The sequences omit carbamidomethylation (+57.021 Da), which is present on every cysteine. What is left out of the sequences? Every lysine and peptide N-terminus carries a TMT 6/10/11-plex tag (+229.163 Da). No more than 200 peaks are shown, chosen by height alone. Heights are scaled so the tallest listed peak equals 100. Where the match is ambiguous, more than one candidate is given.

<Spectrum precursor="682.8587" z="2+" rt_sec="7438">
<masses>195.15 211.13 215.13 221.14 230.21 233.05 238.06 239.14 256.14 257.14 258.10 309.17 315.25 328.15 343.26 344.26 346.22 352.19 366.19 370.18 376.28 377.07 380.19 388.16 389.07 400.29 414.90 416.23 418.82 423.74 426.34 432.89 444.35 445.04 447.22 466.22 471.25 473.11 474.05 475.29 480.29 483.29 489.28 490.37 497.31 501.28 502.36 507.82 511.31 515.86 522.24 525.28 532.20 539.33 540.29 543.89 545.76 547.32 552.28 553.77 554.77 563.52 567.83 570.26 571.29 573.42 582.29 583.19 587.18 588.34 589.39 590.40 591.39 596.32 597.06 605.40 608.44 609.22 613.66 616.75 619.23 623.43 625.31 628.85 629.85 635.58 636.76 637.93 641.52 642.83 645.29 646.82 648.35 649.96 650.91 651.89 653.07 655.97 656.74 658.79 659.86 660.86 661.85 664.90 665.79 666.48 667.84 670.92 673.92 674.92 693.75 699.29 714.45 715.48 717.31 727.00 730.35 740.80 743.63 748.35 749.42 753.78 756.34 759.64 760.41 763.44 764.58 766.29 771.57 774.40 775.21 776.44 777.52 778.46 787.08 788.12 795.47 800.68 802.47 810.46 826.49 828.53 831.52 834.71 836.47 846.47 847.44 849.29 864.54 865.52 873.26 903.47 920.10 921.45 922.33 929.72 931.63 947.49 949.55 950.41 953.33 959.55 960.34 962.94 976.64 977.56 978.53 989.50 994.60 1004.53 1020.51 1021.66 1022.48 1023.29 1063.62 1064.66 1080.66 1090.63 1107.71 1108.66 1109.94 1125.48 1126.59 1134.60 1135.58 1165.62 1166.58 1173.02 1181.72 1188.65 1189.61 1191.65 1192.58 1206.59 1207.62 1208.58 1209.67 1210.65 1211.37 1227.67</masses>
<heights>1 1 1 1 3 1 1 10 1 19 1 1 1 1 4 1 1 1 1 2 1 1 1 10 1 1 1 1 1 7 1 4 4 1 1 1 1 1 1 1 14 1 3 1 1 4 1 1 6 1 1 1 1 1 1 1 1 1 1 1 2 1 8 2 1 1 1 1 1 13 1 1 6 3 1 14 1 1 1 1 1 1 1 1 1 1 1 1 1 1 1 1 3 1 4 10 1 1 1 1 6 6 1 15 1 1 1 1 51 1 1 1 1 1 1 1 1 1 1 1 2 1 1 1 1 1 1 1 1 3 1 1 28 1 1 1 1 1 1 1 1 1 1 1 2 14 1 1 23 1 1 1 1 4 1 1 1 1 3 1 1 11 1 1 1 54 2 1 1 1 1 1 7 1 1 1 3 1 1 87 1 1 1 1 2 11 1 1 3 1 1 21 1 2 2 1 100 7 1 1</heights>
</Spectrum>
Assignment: LTFGESLMTH (prob. 0.99)
PTMs: only the fixed ones; Theoretical neutral mass: 1363.7009 Da; Share of listed intensity explained: 72%; Bond coverage: 9 of 9; Source protein: Bleomycin hydrolase (BLMH, Q13867); Organism: Homo sapiens; Observed mass: 1363.703 Da; Specificity: one end was not made by the enzyme
Peak annotations: 239.14 = y2-H2O; 257.14 = y2; 343.26 = b1; 370.18 = y3-H2O; 388.16 = y3; 389.07 = y3 13C; 444.35 = b2; 501.28 = y4; 502.36 = y4 13C; 570.26 = y5-H2O; 571.29 = y5-H2O 13C; 588.34 = y5; 589.39 = y5 13C; 591.39 = b3; 648.35 = b4; 673.92 = parent-H2O^2; 774.40 = y7; 775.21 = y7 13C; 777.52 = b5; 778.46 = b5 13C; 836.47 = a6; 846.47 = b6-H2O; 847.44 = b6-H2O 13C; 864.54 = b6; 865.52 = b6 13C; 921.45 = y8; 922.33 = y8 13C; 949.55 = a7; 959.55 = b7-H2O; 977.56 = b7; 978.53 = b7 13C; 1022.48 = y9; 1023.29 = y9 13C; 1080.66 = a8; 1108.66 = b8; 1181.72 = a9; 1191.65 = b9-H2O; 1192.58 = b9-H2O 13C; 1209.67 = b9; 1210.65 = b9 13C

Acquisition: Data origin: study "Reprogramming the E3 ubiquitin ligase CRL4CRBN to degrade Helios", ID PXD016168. Biological source: Homo sapiens. Recorded for this sample: run type: fraction series; strain: Jurkat; material: cells; health: T-cell acute lymphoblastic leukemia cell line; time: 4 hours; tmt channels: vehicle (DMSO) x3, ALV1 1 µM, ALV2 1 µM; fraction: 9. Proteins were proteolysed with trypsin. Fragmentation by CID; spectra measured on Orbitrap Fusion Lumos. Low-resolution MS/MS; allow 0.5 m/z on fragment masses.